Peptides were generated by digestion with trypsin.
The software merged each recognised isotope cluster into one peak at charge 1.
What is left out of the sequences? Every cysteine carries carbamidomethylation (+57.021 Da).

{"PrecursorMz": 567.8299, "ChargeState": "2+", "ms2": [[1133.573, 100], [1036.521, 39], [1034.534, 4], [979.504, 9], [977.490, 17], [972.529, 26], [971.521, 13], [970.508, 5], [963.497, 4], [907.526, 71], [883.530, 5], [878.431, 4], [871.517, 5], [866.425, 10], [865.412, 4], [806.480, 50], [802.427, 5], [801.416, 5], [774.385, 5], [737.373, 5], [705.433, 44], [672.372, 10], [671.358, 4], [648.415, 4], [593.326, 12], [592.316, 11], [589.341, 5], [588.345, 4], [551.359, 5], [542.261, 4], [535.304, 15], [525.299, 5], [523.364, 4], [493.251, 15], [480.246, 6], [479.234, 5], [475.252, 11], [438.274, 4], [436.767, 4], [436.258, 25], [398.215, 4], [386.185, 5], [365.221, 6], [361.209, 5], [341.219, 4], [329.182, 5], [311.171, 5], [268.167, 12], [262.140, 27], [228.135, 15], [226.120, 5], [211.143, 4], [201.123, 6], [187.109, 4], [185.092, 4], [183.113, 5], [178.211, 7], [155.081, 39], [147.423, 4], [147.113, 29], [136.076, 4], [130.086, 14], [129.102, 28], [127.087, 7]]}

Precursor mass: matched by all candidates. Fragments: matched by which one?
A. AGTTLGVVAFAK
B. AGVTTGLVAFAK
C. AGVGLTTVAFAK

Option B.

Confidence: very strong
Fragment ions:
  147.11 y1
  365.22 y3
  436.26 y4
  648.42 y6
  705.43 y7
  806.48 y8
  907.53 y9
  228.14 b3
  329.18 b4
  129.10 y1-H2O
  130.09 y1-NH3
  201.12 y2-NH3
  311.17 b4-H2O
  341.22 internal GLVA